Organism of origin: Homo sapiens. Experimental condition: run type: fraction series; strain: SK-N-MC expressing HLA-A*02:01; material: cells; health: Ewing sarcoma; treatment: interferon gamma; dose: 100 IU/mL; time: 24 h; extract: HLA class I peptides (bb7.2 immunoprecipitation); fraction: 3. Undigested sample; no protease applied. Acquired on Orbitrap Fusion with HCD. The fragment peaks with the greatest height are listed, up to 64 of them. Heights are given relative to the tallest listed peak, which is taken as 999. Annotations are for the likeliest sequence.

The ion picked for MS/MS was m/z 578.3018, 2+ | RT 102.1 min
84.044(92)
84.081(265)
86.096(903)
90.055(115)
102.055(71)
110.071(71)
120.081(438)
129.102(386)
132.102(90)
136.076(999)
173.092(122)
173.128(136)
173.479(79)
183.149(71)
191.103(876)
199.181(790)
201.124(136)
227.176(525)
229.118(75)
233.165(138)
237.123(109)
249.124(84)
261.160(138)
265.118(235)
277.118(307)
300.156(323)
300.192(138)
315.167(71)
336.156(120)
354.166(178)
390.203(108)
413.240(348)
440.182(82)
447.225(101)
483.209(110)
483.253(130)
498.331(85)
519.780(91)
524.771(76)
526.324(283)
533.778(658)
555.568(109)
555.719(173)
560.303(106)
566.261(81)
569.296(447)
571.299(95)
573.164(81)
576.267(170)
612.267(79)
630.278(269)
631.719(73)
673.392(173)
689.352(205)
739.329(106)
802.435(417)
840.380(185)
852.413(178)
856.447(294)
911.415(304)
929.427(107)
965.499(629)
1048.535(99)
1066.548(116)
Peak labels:
- imm Y, 136.076
- imm L/I, 86.096
- y_2, 191.103
- a_2, 199.181
- b_8, 965.499
- b_2, 227.176
- p-H2O(2+), 569.296
- imm F, 120.081
- b_7, 802.435
- b_4, 413.240
- internal-IAD, 300.156
- internal-FE, 277.118
- y_8-H2O, 911.415
- b_5, 526.324
- y_5, 630.278
- internal-YT, 265.118
- y_7-H2O, 840.380
- y_3, 354.166
- b_6, 673.392
- internal-IF-CO, 233.165
- internal-IF, 261.160
- internal-DI-CO, 201.124
- y_2-H2O, 173.092
- y_3-H2O, 336.156
- b_9, 1066.548
- y_1, 90.055
- y_4, 483.209
- internal-YT-CO, 237.123
- internal-IFE, 390.203
- y_8, 929.427
- internal-ADIF, 447.225
- b_9-H2O, 1048.535
- imm E-H2O, 84.044
- a_5, 498.331
- internal-FE-CO, 249.124
- internal-FEY, 440.182
- y_5-H2O, 612.267
- internal-DI, 229.118
- imm E, 102.055
Candidates, best first:
1) IIADIFEYTA, probability 99%
Modifications: none
Chemical formula: C55H82N10O17
Mass error: +2.7 ppm
Matched intensity: 73%
From protein: Methylmalonyl-CoA mutase, mitochondrial (MMUT, P22033)
Location: 241-250
Taxon: Homo sapiens
Residues the ladder does not order: A3-D4